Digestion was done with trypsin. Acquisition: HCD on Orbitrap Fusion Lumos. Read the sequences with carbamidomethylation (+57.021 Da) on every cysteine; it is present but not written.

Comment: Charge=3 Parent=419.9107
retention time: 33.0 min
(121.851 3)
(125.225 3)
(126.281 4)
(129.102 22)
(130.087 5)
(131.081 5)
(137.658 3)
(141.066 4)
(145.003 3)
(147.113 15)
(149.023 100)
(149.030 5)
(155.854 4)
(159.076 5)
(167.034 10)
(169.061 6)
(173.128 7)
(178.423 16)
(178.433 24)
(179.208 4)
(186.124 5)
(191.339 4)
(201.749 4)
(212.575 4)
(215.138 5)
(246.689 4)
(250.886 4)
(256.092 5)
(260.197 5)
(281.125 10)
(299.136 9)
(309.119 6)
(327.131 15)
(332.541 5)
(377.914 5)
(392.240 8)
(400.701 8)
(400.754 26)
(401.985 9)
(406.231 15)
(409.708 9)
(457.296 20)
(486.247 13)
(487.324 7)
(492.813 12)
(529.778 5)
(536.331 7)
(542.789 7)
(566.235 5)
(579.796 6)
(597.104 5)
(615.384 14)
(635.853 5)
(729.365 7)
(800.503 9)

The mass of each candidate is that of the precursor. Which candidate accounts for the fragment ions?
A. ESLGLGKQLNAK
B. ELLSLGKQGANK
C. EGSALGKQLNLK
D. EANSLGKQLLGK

Candidate C, EGSALGKQLNLK. The counts of b and y ions that match are 1 for A, 2 for B, 9 for C and 1 for D.

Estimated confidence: 99%
Assignments: 129.102 (y1-H2O), 130.087 (y1-NH3), 147.113 (y1), 159.076 (a2), 169.061 (b2-H2O), 256.092 (b3-H2O), 260.197 (y2), 327.131 (b4-H2O), 392.240 (y7-NH3(2+)), 400.754 (y7(2+)), 457.296 (y8(2+)), 487.324 (y4), 492.813 (y9(2+)), 536.331 (y10(2+)), 615.384 (y5), 800.503 (y7)